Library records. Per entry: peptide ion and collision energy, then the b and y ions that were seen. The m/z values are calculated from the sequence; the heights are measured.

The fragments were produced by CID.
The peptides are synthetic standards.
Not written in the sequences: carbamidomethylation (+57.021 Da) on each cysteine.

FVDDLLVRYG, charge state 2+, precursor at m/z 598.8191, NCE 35
(239.103 : 36.01) [y2+]
(247.144 : 16.00) [b2+]
(362.171 : 9.00) [b3+]
(395.204 : 97.02) [y3+]
(475.751 : 3.00) [y8++]
(477.198 : 13.00) [b4+]
(479.771 : 54.98) [b8++]
(494.272 : 83.98) [y4+]
(525.285 : 3.00) [y9++]
(561.303 : 23.00) [b9++]
(590.282 : 21.00) [b5+]
(607.356 : 68.99) [y5+]
(703.366 : 46.00) [b6+]
(720.440 : 16.00) [y6+]
(802.435 : 49.00) [b7+]
(835.467 : 13.00) [y7+]
(950.494 : 79.00) [y8+]
(958.536 : 100.00) [b8+]
(1049.563 : 2.00) [y9+]

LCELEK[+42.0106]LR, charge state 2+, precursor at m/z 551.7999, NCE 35
(175.119 : 4.00) [y1+]
(274.122 : 35.01) [b2+]
(288.203 : 12.00) [y2+]
(403.165 : 24.00) [b3+]
(415.243 : 1.00) [y6++]
(458.309 : 22.00) [y3+]
(495.258 : 35.01) [y7++]
(516.249 : 15.00) [b4+]
(587.351 : 36.01) [y4+]
(645.291 : 7.00) [b5+]
(700.435 : 38.99) [y5+]
(815.397 : 7.00) [b6+]
(829.478 : 100.00) [y6+]
(928.481 : 12.00) [b7+]
(989.508 : 3.00) [y7+]

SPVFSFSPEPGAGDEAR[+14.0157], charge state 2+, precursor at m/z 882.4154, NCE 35
(260.172 : 1.00) [y2+]
(284.160 : 4.00) [b3+]
(389.214 : 5.00) [y3+]
(431.229 : 7.00) [b4+]
(504.241 : 1.00) [y4+]
(506.738 : 2.00) [y10++]
(518.261 : 6.00) [b5+]
(550.254 : 2.00) [y11++]
(561.263 : 8.00) [y5+]
(632.300 : 2.00) [y6+]
(665.329 : 13.00) [b6+]
(667.305 : 2.00) [y13++]
(689.321 : 3.00) [y7+]
(740.839 : 13.00) [y14++]
(752.361 : 25.00) [b7+]
(786.374 : 54.00) [y8+]
(790.373 : 4.00) [y15++]
(838.899 : 5.00) [y16++]
(849.414 : 3.00) [b8+]
(915.417 : 3.00) [y9+]
(978.457 : 24.00) [b9+]
(1012.469 : 100.00) [y10+]
(1075.510 : 2.00) [b10+]
(1099.501 : 52.98) [y11+]
(1132.531 : 1.00) [b11+]
(1203.568 : 5.00) [b12+]
(1246.570 : 18.99) [y12+]
(1333.602 : 17.00) [y13+]
(1375.616 : 2.00) [b14+]
(1480.670 : 4.00) [y14+]
(1504.659 : 2.00) [b15+]
(1575.696 : 3.00) [b16+]

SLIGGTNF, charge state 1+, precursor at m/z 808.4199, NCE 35
(280.129 : 4.00) [y2+]
(314.207 : 1.00) [b3+]
(371.229 : 2.00) [b4+]
(381.177 : 5.00) [y3+]
(428.250 : 5.00) [b5+]
(438.198 : 7.00) [y4+]
(495.220 : 46.00) [y5+]
(529.298 : 18.99) [b6+]
(608.304 : 100.00) [y6+]
(643.341 : 31.01) [b7+]

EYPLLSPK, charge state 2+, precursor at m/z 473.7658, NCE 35
(147.113 : 1.00) [y1+]
(244.166 : 8.00) [y2+]
(293.113 : 8.00) [b2+]
(327.713 : 49.00) [y6++]
(331.198 : 100.00) [y3+]
(390.166 : 3.00) [b3+]
(409.245 : 2.00) [y7++]
(444.282 : 9.00) [y4+]
(503.250 : 9.00) [b4+]
(557.366 : 3.00) [y5+]
(616.334 : 3.00) [b5+]
(654.419 : 24.00) [y6+]
(703.366 : 2.00) [b6+]
(800.419 : 2.00) [b7+]

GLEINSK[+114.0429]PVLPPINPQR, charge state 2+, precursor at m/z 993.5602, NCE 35
(400.230 : 4.00) [y3+]
(413.239 : 1.00) [b4+]
(514.273 : 6.00) [y4+]
(527.282 : 1.00) [b5+]
(614.314 : 2.00) [b6+]
(686.907 : 1.00) [y11++]
(724.410 : 3.00) [y6+]
(730.423 : 1.00) [y12++]
(736.927 : 1.00) [b13++]
(787.444 : 3.00) [y13++]
(821.463 : 100.00) [y7+]
(843.986 : 3.00) [y14++]
(856.452 : 17.00) [b7+]
(934.547 : 11.00) [y8+]
(1033.615 : 1.00) [y9+]
(1052.573 : 4.00) [b9+]
(1130.668 : 56.01) [y10+]
(1165.658 : 39.99) [b10+]
(1262.710 : 1.00) [b11+]
(1372.806 : 3.00) [y11+]
(1459.838 : 3.00) [y12+]
(1472.847 : 4.00) [b13+]
(1573.881 : 2.00) [y13+]
(1586.890 : 3.00) [b14+]

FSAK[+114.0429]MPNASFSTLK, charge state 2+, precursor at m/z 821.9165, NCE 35
(445.713 : 7.00) [b7++]
(448.277 : 3.00) [y4+]
(548.283 : 16.00) [b4+]
(595.345 : 3.00) [y5+]
(669.348 : 12.00) [y11++]
(679.323 : 43.99) [b5+]
(682.377 : 6.00) [y6+]
(704.866 : 21.00) [y12++]
(748.864 : 4.00) [b13++]
(753.414 : 4.00) [y7+]
(776.376 : 1.00) [b6+]
(867.457 : 2.00) [y8+]
(890.419 : 2.00) [b7+]
(961.456 : 3.00) [b8+]
(964.510 : 100.00) [y9+]
(1048.488 : 1.00) [b9+]
(1095.550 : 42.99) [y10+]
(1195.556 : 2.00) [b10+]
(1337.688 : 2.00) [y11+]
(1496.720 : 2.00) [b13+]

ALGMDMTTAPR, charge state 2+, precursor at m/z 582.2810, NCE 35
(175.119 : 3.00) [y1+]
(185.128 : 11.00) [b2+]
(242.150 : 16.00) [b3+]
(272.172 : 48.00) [y2+]
(273.156 : 3.00) [y5++]
(343.209 : 32.01) [y3+]
(373.190 : 12.00) [b4+]
(444.257 : 32.01) [y4+]
(461.710 : 3.00) [y8++]
(488.217 : 17.00) [b5+]
(490.220 : 24.00) [y9++]
(545.304 : 48.00) [y5+]
(546.762 : 18.99) [y10++]
(619.258 : 17.00) [b6+]
(676.345 : 29.00) [y6+]
(720.305 : 13.00) [b7+]
(791.372 : 83.98) [y7+]
(821.353 : 14.00) [b8+]
(892.390 : 26.00) [b9+]
(922.412 : 12.00) [y8+]
(979.434 : 100.00) [y9+]
(989.443 : 1.00) [b10+]